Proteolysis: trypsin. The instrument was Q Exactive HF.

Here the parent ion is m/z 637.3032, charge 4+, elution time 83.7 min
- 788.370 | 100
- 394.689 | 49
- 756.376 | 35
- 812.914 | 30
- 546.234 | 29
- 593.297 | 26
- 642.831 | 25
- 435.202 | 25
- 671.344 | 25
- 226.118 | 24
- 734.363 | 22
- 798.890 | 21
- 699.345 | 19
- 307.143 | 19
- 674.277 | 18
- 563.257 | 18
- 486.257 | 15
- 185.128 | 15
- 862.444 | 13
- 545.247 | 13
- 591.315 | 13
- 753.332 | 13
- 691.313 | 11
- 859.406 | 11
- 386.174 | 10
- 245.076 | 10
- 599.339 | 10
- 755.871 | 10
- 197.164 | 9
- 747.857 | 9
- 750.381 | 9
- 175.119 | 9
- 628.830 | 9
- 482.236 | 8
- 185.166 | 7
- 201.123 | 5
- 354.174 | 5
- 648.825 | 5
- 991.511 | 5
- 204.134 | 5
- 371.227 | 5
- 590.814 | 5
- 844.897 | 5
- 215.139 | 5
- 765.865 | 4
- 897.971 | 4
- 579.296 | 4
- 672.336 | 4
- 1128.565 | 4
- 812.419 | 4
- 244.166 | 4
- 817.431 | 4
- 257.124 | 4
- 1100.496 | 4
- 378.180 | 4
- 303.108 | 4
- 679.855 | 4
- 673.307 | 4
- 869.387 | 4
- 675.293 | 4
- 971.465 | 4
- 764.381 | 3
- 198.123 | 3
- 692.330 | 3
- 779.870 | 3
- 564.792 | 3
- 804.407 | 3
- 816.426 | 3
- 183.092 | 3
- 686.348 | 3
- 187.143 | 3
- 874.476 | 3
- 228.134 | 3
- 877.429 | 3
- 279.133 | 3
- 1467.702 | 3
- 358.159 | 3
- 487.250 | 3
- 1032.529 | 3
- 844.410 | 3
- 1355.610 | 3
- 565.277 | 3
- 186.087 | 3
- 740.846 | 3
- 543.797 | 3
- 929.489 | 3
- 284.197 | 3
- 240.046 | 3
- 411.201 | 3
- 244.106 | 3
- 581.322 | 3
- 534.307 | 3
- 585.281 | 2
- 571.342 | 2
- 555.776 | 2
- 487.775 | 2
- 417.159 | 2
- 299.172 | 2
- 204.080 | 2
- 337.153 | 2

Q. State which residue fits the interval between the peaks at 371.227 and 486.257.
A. Between the peaks lies a gap of 115.030, matching aspartate (D), for which the residue mass is 115.027.

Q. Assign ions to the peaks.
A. {"186.087": "internal-QG", "198.123": "internal-PQ-CO", "201.123": "internal-IS", "226.118": "internal-PQ", "244.106": "internal-GW", "245.076": "internal-ED", "257.124": "internal-QQ", "307.143": "y2+", "354.174": "internal-PQQ", "358.159": "internal-IED", "371.227": "b3+", "378.180": "y3+", "386.174": "y7-NH3++", "394.689": "y7++", "411.201": "internal-PQQG", "435.202": "y4+", "482.236": "internal-PQQGA", "486.257": "b4+", "487.250": "b9-H2O++", "546.234": "y5-NH3+", "555.776": "b10-H2O++", "563.257": "y5+", "564.792": "b10++", "571.342": "a5+", "581.322": "b5-H2O+", "593.297": "b11++", "599.339": "b5+", "642.831": "b12++", "671.344": "b13++", "691.313": "y6+", "755.871": "b14-NH3++", "764.381": "b14++", "788.370": "y7+", "859.406": "y8+", "991.511": "b9+", "1128.565": "b10+"}

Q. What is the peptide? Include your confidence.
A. KIEDISGFTHGVGWC[Carbamidomethyl]APQQGAC[Carbamidomethyl]K
Certainty: 0.99
Other possibilities: none close

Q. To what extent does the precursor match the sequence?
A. That is an error of -0.2 ppm, since the calculated m/z is 637.3033.

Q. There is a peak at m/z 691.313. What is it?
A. Assignment for m/z 691.313: y6+, i.e. the last 6 residues (QQGACK), charge 1+.

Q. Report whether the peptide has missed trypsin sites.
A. 1 skipped, after K1.